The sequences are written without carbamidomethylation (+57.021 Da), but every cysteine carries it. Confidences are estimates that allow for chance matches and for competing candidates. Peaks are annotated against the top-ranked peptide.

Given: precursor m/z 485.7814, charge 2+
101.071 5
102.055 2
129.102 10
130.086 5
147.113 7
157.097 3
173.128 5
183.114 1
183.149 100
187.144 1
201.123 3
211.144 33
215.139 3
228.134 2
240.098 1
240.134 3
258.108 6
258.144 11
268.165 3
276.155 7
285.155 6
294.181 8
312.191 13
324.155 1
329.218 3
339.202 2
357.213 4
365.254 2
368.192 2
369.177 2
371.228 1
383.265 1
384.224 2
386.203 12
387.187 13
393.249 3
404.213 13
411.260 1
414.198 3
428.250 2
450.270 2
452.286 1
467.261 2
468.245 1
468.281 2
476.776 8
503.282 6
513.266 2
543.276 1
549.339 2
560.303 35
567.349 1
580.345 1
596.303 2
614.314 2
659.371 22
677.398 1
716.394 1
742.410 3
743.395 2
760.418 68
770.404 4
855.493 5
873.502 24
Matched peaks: 101.07 immonium Q, 102.06 immonium E, 129.10 y1-H2O, 130.09 y1-NH3, 147.11 y1, 157.10 internal VG, 173.13 internal TV-CO, 183.11 internal TV-H2O, 183.15 a2, 187.14 internal LT-CO, 201.12 internal TV, 211.14 b2, 215.14 internal LT, 228.13 internal VQ, 240.10 internal QE-H2O, 258.11 internal QE, 258.14 y2-H2O, 276.16 y2, 285.16 internal GVQ, 294.18 b3-H2O, 312.19 b3, 357.21 internal TVGV, 371.23 internal LTVG, 383.27 a4, 384.22 internal VGVQ, 386.20 y3-H2O, 387.19 y3-NH3, 393.25 b4-H2O, 404.21 y3, 411.26 b4, 414.20 internal GVQE, 428.25 y8-H2O++, 450.27 b5-H2O, 468.28 b5, 476.78 precursor-H2O++, 503.28 y4, 543.28 y5-NH3, 549.34 b6-H2O, 560.30 y5, 567.35 b6, 659.37 y6, 677.40 b7-H2O, 742.41 y7-H2O, 743.40 y7-NH3, 760.42 y7, 855.49 y8-H2O, 873.50 y8
Proposed peptide: PLTVGVQEK
Conf.: confident
PTMs: none
Chemical formula: C43H75N11O14
Calculated monoisotopic mass: 969.5495 Da
Error: -1.3 ppm
Intensity explained: 93%
Bonds covered: 8 of 8
Protein's organism: Mus musculus
Observed mass: 969.548 Da
Residues whose order the peaks leave open: none

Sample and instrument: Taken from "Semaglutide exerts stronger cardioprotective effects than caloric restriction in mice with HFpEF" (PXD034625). The sample was taken from Mus musculus. The sample: material: blood plasma. The peptides result from digestion with trypsin. The method of fragmentation was HCD.